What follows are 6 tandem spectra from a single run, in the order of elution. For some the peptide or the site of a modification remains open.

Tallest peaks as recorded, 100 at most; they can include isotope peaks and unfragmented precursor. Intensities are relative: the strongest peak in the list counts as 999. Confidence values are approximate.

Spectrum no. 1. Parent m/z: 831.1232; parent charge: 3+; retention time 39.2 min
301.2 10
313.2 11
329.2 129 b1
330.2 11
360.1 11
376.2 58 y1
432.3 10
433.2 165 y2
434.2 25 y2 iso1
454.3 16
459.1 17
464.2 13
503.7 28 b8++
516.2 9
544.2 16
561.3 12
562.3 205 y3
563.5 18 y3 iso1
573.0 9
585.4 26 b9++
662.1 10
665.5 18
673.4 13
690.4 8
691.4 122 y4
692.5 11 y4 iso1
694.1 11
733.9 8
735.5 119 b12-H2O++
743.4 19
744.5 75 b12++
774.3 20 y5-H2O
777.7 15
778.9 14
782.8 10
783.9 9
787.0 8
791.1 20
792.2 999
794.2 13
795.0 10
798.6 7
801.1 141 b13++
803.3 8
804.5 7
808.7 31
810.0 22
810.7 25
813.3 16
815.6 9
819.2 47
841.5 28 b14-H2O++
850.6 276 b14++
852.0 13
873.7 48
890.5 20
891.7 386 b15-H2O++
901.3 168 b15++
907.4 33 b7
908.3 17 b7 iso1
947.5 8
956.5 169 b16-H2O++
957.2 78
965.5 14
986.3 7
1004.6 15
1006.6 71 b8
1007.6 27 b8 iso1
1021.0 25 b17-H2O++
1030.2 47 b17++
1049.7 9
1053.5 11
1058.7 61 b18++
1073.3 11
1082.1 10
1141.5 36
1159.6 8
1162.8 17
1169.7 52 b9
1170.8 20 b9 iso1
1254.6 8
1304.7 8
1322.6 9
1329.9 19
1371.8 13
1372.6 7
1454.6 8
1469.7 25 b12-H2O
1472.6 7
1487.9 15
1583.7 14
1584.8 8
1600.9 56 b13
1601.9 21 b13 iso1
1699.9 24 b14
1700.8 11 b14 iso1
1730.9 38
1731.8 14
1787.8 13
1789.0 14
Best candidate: [+229.1629]-VPPN[+0.9840]GLVVYC[+57.0215]GTIVTEEGK[+229.1629] - 90%

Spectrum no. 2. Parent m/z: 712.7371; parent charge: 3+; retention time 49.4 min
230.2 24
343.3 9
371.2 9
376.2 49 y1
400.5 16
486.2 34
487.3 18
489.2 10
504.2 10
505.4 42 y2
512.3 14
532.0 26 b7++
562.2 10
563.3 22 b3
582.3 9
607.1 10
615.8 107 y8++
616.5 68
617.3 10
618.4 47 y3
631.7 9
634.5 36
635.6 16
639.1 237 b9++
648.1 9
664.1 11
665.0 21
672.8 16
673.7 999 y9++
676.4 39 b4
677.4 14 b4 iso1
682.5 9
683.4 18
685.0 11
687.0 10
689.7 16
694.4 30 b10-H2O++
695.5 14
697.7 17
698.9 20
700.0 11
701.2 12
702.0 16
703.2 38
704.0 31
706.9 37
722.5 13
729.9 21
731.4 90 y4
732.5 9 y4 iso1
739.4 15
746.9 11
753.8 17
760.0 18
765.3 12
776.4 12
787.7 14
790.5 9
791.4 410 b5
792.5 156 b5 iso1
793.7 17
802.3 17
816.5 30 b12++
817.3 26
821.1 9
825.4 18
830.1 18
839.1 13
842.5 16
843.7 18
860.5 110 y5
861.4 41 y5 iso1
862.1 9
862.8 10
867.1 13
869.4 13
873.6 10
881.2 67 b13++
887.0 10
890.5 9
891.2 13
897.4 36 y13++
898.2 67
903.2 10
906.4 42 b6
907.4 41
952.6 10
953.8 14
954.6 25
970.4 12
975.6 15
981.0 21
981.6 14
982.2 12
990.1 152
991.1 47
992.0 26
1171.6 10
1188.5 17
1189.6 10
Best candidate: [+229.1629]-IGYLN[+0.9840]DRVDELLEK[+229.1629] - 99%

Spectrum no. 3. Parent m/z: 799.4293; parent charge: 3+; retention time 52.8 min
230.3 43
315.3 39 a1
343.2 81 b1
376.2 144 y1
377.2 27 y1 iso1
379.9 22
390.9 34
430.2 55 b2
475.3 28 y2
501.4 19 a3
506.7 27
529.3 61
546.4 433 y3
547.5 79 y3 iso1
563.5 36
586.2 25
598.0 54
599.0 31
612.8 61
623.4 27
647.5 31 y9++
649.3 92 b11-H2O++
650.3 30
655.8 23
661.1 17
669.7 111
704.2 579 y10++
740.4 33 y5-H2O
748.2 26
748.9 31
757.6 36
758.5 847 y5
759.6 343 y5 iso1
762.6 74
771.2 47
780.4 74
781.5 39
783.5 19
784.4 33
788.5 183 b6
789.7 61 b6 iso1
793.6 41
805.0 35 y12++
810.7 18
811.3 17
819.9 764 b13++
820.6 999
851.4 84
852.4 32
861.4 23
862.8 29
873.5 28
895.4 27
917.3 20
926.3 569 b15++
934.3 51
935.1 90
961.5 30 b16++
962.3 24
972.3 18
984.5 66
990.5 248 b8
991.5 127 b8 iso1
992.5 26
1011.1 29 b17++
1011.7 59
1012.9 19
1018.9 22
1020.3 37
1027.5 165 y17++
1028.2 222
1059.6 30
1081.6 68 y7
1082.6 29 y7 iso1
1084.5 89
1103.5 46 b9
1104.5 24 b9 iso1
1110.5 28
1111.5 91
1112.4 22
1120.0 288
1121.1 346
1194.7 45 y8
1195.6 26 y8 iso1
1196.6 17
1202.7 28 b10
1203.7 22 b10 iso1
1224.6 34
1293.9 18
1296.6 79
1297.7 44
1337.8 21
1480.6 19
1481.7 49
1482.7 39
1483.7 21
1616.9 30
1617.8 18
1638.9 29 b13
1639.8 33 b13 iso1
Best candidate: [+229.1629]-ISVGSDSDLVIWDPDAVK[+229.1629] plus a sodium ion in place of a proton (+21.982 Da), site not determined - 90%

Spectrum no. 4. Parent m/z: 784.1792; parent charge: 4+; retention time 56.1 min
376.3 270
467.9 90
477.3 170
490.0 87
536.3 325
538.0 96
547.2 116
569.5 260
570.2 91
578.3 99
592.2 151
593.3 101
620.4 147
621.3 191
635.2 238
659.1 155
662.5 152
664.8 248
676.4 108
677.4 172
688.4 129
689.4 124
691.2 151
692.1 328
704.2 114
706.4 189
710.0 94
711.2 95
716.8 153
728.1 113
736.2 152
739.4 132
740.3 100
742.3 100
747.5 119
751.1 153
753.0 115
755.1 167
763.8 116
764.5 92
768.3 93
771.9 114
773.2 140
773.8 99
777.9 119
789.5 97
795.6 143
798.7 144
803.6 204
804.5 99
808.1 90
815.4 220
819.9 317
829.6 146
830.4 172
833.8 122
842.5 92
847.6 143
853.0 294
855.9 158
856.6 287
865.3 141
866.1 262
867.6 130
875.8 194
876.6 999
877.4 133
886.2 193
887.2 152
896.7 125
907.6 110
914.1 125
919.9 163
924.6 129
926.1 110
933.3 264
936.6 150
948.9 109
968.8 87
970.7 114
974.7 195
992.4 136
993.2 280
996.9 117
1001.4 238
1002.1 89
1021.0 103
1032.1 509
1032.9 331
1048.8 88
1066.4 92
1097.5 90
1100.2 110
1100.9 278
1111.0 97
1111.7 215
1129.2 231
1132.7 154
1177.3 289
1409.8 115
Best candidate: not identified

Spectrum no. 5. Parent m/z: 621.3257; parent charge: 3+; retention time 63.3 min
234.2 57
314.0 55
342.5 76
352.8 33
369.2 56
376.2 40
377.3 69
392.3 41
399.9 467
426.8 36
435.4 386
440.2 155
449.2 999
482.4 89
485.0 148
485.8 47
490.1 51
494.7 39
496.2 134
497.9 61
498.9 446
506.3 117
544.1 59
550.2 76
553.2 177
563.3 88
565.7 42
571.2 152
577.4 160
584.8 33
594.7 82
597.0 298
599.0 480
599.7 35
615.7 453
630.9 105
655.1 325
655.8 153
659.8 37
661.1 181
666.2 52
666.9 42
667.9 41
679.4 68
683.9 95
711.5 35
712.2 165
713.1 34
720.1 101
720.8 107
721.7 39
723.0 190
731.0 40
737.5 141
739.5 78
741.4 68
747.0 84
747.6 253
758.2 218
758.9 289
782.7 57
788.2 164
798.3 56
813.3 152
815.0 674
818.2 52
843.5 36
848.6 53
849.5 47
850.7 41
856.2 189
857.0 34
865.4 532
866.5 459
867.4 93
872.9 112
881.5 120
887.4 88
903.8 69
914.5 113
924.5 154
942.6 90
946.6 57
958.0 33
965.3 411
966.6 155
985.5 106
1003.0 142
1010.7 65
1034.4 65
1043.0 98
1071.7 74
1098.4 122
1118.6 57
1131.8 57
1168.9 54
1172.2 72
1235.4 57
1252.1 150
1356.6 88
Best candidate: no confident match

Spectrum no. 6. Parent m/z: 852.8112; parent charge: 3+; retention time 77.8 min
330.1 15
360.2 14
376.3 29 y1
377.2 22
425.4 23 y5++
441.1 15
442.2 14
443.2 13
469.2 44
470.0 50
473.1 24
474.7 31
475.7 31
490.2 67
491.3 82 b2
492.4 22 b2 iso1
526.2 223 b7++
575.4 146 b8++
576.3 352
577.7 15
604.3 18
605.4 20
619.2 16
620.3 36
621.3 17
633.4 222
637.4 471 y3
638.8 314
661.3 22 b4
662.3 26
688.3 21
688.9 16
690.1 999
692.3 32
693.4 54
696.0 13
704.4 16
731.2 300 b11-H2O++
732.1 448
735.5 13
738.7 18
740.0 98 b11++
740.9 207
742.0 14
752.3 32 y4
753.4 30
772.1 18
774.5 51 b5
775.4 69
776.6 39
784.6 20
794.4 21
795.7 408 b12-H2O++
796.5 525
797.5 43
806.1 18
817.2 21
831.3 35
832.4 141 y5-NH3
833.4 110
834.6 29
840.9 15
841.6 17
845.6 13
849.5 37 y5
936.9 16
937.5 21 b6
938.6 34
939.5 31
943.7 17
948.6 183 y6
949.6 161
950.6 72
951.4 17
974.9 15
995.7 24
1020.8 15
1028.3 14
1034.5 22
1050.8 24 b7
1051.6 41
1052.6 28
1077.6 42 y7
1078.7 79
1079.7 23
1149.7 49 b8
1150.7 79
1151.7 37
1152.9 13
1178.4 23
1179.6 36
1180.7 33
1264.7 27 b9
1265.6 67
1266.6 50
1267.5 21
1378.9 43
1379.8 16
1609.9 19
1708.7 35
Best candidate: [+229.1629]-NFAVIYLVDITEVPDFNK[+229.1629] selected as M+1 - 75% / [+229.1629]-N[+0.9840]FAVIYLVDITEVPDFNK[+229.1629] - 20%
The 1 Da shift has two readings: isotope or deamidation.

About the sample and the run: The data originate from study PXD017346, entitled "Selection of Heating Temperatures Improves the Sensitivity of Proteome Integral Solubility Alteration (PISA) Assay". The sample analysed here came from Homo sapiens. The protein sample was treated with trypsin for digestion. Peptides were fragmented with CID and the spectra were recorded on Orbitrap Fusion. MS2 resolution: low (0.5 m/z tolerance).